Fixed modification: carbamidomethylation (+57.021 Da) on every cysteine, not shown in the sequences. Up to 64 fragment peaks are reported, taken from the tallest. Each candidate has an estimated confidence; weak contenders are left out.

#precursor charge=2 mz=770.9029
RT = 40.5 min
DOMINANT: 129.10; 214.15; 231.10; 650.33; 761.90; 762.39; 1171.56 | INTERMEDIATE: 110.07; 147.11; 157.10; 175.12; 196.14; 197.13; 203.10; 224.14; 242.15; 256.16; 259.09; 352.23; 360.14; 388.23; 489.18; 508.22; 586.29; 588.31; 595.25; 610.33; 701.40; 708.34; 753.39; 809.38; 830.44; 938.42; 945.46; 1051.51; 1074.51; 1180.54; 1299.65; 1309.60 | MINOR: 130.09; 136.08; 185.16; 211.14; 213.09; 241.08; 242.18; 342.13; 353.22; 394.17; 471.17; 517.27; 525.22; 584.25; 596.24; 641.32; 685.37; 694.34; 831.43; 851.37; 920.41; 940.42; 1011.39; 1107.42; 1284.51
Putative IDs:
1. QIKPEDEIAEAAAR, 99%
Formula: C65H109N19O24
Explained intensity: 56%
Residues the ladder does not order: Q1-I2
Matched peaks: 175.12 = y1 | 214.15 = a2 | 224.14 = b2-H2O | 242.15 = b2 | 242.18 = internal IK | 342.13 = internal PED | 352.23 = b3-H2O | 353.22 = b3-NH3 | 388.23 = y4 | 471.17 = internal PEDE | 517.27 = y5 | 584.25 = internal PEDEI | 588.31 = y6 | 641.32 = y12-H2O(2+) | 650.33 = y12(2+) | 694.34 = b6-NH3 | 701.40 = y7 | 761.90 = p-H2O(2+) | 762.39 = p-NH3(2+) | 830.44 = y8 | 945.46 = y9 | 1074.51 = y10 | 1171.56 = y11 | 1299.65 = y12
Probably co-isolated: TEEELETLSNCSK/2 at m/z 770.35, with 147.11 = y1 | 231.10 = b2 | 360.14 = b3 | 394.17 = y3 | 489.18 = b4 | 508.22 = y4 | 595.25 = y5 | 708.34 = y6 | 809.38 = y7 | 938.42 = y8 | 1051.51 = y9 | 1309.60 = y11

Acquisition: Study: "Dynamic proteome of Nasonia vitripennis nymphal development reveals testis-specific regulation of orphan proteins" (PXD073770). This one is from Nasonia vitripennis. The sample was digested using trypsin. Source instrument: Q Exactive HF.